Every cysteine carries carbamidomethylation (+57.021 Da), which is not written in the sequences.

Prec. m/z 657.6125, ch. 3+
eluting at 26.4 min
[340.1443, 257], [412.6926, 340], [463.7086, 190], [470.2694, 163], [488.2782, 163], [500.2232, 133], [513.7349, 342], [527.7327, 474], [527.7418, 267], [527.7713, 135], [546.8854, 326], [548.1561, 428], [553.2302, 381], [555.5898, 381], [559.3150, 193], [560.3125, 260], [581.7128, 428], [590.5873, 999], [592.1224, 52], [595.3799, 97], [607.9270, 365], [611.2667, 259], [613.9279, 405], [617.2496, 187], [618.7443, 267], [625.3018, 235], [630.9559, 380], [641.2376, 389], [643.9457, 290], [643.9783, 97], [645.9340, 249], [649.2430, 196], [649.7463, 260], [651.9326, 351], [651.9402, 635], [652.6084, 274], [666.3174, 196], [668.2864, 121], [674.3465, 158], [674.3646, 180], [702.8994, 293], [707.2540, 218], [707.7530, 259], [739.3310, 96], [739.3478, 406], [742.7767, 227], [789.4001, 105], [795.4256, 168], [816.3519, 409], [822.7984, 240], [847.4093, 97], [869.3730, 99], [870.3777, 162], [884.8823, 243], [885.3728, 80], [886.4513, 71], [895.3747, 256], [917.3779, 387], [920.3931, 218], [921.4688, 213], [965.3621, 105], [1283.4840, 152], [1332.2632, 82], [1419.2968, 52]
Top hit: MAHRDQEWY(ph)DAEIAR, probability 99%
Modifications: phosphorylation on Y9; Chemical formula: C81H120N25O29PS; Calculated monoisotopic mass: 1969.8142 Da; Explained intensity: 28%; Bonds covered: 9 of 14; Source protein: Coiled-coil domain-containing protein 50 (CCDC50, Q8IVM0); Protein positions: 166-180; Precursor neutral mass: 1969.816 Da
Explained peaks:
488.2782 y4+
559.3150 y5+ +A
674.3465 y6+ +D
917.3779 y7+ +Y(ph)
816.3519 y12++
884.8823 y13++ +H
920.3931 y14++ +A
613.9279 y14+++
340.1443 b3+ +MAH
611.2667 b5+ +RD
739.3310 b6+ +Q
527.7327 b8++ +EW
649.2430 b9++ +Y(ph)
470.2694 y4-H2O+
651.9402 p-NH3+++
649.7463 b9++ isotope

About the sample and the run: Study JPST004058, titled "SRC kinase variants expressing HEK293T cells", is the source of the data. Sample organism: Homo sapiens. Conditions of this sample: strain: HEK293T; material: cell lysate; extract: TiO2 phosphopeptide enrichment. Protein cleavage by trypsin.